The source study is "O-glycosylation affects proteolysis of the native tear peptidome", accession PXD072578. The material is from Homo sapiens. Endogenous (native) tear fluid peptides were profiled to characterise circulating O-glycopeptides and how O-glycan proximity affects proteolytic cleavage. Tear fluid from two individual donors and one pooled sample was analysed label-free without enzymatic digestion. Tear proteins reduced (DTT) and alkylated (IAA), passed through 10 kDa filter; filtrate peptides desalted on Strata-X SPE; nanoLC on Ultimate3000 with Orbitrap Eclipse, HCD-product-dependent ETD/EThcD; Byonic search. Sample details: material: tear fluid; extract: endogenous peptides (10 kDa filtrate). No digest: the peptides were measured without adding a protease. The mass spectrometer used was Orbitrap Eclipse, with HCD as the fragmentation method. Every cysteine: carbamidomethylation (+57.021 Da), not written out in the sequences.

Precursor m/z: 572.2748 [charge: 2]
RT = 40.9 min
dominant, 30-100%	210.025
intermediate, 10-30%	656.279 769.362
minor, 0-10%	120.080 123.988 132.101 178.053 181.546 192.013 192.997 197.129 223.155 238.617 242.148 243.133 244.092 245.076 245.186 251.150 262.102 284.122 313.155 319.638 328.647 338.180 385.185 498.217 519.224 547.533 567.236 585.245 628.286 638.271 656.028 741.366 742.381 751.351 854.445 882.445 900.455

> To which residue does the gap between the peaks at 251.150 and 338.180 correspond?
Gap 87.030: serine (S), residue mass 87.032.

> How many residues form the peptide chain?
10 amino acid residues.

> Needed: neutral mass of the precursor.
First m/z − 1.00728, then × 2: 1142.535 Da.

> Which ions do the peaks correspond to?
262.102 y2 +QD | 251.150 b2 +HL | 338.180 b3 +S | 498.217 b4 +C | 585.245 b5 +S | 656.279 b6 +A | 328.647 b6 2+ | 769.362 b7 +L | 385.185 b7 2+ | 882.445 b8 +L | 244.092 y2-H2O | 245.076 y2-NH3 | 567.236 b5-H2O | 284.122 b5-H2O 2+ | 638.271 b6-H2O | 319.638 b6-H2O 2+ | 751.351 b7-H2O | 223.155 a2 | 628.286 a6 | 741.366 a7

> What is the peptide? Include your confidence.
HLSCSALLQD
Confidence: very strong
Not ruled out: none close

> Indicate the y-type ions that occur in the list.
y2.

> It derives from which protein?
Lysozyme C (LYZ, P61626), residues 96 to 105.

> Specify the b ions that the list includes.
b2, b3, b4, b5, b6, b7 and b8.